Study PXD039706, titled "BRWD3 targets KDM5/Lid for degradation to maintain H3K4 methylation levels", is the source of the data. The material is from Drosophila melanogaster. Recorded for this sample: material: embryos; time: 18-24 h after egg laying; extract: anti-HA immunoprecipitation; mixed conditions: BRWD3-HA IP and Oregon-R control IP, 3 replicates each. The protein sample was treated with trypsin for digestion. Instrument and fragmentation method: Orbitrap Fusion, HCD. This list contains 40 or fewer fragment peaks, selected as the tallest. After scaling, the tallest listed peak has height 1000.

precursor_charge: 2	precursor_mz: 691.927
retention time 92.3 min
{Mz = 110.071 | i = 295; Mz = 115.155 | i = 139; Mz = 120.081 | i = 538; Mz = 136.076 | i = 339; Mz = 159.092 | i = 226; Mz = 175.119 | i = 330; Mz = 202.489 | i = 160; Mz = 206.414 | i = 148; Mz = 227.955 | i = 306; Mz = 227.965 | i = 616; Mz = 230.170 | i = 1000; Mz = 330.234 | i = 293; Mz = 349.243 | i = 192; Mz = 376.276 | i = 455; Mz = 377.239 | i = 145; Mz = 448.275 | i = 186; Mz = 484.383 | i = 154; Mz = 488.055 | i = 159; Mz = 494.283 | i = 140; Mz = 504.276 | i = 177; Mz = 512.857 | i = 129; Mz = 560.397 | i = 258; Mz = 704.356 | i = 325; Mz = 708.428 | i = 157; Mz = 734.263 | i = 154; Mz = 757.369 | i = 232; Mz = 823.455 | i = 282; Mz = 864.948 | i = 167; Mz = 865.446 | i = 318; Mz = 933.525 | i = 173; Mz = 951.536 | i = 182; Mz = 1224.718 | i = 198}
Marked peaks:
ion	m/z
y1 +K[+229.1629]	376.276
y3 +AL	560.397
b1 +[+229.1629]-F	377.239
b2 +A	448.275
b4 +FL	708.428
b5 +D	823.455
a1	349.243
imm(F)	120.081
tag ion	230.170
Leading candidate: [+229.1629]-FAFLDALK[+229.1629]
Certainty: very likely, 95%
Modified residues: a TMT 6/10/11-plex tag on the N-terminus and a TMT 6/10/11-plex tag on K8
Formula: C62[13C]8H109N11[15N]2O15
Theoretical neutral mass: 1381.8375 Da
Share of listed intensity explained: 37%
Taxon: Drosophila melanogaster
Neutral mass: 1381.839 Da